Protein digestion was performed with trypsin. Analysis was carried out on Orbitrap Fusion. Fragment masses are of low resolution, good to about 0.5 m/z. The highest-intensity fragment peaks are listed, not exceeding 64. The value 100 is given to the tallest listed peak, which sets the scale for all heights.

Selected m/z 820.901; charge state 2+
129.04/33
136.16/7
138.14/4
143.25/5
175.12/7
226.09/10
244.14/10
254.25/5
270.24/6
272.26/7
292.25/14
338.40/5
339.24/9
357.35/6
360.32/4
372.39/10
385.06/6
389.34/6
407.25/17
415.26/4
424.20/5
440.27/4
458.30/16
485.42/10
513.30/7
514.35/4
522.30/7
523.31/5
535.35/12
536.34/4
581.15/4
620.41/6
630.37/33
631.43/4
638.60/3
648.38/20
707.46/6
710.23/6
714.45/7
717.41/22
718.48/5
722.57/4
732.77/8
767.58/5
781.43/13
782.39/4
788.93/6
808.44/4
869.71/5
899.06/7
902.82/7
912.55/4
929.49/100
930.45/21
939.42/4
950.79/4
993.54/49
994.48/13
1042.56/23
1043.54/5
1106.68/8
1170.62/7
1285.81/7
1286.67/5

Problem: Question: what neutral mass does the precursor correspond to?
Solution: In daltons, 1639.787, from (m/z − 1.00728) × 2.

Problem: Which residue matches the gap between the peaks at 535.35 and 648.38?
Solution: Peak-to-peak difference 113.03; matches leucine or isoleucine (L/I), residue mass 113.08.

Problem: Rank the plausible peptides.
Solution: YKDKLPDSGDSM(+15.99)LR [confident]

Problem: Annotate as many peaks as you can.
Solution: y(1)+ (175.12); y(2)-H2O+ (270.24); b(2)+ (292.25); b(3)-H2O+ (389.34); b(3)+ (407.25); y(4)+ (522.30); b(4)+ (535.35); b(4)+ isotope (536.34); b(5)-H2O+ (630.37); b(5)+ (648.38); a(6)+ (717.41); y(7)+ (781.43); y(7)+ isotope (782.39); b(8)-H2O+ (929.49); b(8)-H2O+ isotope (930.45); y(9)+ (993.54); y(9)+ isotope (994.48); y(10)+ (1106.68)

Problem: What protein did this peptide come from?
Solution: Centrosomal protein of 192 kDa (CEP192, Q8TEP8), residues 701 to 714.

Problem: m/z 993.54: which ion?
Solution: m/z 993.54 corresponds to y(9)+, i.e. the last 9 residues (PDSGDSMLR), charge 1+.

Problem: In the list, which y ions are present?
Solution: y1, y4, y7, y9 and y10.

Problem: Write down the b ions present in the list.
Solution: b2, b3, b4 and b5.